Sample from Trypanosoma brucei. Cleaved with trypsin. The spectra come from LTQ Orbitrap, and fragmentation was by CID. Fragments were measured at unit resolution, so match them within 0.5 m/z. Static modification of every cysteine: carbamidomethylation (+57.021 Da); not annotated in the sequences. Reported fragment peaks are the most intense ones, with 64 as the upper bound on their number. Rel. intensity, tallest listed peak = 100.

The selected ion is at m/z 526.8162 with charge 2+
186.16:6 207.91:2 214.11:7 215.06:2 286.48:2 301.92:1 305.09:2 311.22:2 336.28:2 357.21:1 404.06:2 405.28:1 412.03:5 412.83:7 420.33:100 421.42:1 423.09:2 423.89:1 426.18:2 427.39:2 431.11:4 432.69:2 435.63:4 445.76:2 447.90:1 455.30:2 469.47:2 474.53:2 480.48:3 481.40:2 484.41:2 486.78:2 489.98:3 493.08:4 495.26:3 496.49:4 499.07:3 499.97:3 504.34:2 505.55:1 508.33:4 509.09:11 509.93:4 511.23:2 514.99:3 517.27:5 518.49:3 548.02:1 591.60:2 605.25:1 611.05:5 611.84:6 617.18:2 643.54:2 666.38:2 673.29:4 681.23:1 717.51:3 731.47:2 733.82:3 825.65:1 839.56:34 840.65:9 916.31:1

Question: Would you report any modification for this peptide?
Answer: Nope.

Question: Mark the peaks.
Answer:
431.11 y3 +QQR
839.56 y7
420.33 y7^2
214.11 b2 +NV
186.16 a2
840.65 y7 13C

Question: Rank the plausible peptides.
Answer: NVPVLVQQR
Assignment confidence: highly likely

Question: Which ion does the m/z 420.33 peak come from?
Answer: For m/z 420.33, the assignment is y7^2: the last 7 residues (PVLVQQR), charge 2+.